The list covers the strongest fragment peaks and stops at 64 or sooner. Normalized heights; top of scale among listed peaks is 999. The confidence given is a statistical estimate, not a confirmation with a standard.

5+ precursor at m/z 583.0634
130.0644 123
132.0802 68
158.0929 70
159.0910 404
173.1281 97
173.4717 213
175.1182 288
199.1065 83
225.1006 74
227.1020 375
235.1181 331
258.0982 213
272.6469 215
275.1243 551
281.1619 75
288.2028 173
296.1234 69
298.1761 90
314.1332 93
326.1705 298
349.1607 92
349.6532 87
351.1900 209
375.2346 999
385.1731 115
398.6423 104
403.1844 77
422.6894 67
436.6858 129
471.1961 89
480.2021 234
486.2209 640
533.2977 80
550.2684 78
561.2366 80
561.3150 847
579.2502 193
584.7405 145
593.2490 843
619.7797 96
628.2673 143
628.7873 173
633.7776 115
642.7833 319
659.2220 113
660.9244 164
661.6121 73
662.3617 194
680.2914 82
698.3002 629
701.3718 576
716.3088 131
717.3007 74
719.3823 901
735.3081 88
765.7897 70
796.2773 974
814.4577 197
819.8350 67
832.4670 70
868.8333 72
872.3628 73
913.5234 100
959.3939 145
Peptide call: HHQT[+79.9663]PDPHQEENHSPEVIGTWSLR, 80%; else HHQTPDPHQEENHS[+79.9663]PEVIGTWSLR, 15%
Protein: Hemogen (HEMGN, Q9BXL5)
Position in protein: 12-35
Species: Homo sapiens
Measured neutral mass: 2910.281 Da
Interpreted peaks (top candidate): 158.0929 [y1-NH3]; 159.0910 [imm W]; 175.1182 [y1]; 199.1065 [internal-PE-CO]; 225.1006 [internal-HS]; 227.1020 [internal-PE]; 235.1181 [internal-PH]; 272.6469 [y4-NH3^2]; 275.1243 [b2]; 281.1619 [y4^2]; 288.2028 [y2]; 296.1234 [internal-SPE-H2O]; 314.1332 [internal-SPE]; 326.1705 [internal-PEV]; 349.6532 [b6-H3PO4^2]; 351.1900 [y6-H2O^2]; 375.2346 [y3]; 385.1731 [b3-H2O]; 398.6423 [b6^2]; 403.1844 [b3]; 486.2209 [b4-H3PO4]; 561.3150 [y4]; 660.9244 [b16^3]; 662.3617 [y5]; 698.3002 [b6-H3PO4]; 701.3718 [y6-H2O]; 719.3823 [y6]; 735.3081 [internal-PHQEEN]; 765.7897 [b12^2]; 796.2773 [b6]; 814.4577 [y7-H2O]; 832.4670 [y7]; 868.8333 [b14-H2O^2]; 913.5234 [y8-H2O]

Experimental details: The material is from Homo sapiens. MS/MS acquired on Orbitrap Fusion.